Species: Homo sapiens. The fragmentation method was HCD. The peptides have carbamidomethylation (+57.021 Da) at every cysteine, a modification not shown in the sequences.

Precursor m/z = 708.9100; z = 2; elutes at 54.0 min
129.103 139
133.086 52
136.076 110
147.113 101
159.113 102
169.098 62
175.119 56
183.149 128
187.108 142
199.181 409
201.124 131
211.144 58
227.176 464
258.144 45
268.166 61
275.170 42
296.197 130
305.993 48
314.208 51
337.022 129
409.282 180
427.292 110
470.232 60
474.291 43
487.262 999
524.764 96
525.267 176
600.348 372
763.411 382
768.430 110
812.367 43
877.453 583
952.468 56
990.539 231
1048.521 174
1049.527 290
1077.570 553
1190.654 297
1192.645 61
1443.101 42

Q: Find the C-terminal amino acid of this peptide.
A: The residue is arginine (R).

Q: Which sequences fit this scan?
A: LLLSLNYLPSAGR (0.90)

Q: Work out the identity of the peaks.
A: 487.262 y5, 877.453 y8, 1077.570 y10, 227.176 b2, 199.181 a2, 763.411 y7, 600.348 y6, 1190.654 y11, 990.539 y9, 409.282 b4-18, 201.124 int LS, 296.197 int LLS-18, 183.149 int LP-28, 136.076 Imm-Y, 427.292 b4, 470.232 y5-17, 211.144 int LP, 175.119 y1, 314.208 int LLS

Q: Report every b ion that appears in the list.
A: b2 and b4.

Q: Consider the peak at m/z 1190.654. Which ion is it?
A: m/z: 1190.654 | Ion: y11 | Description: the last 11 residues (LSLNYLPSAGR), charge 1+

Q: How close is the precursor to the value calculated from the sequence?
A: Theory gives m/z 708.9141; the error is then -5.8 ppm.

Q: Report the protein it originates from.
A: Synaptotagmin-17 (SYT17, Q9BSW7), residues 325 to 337.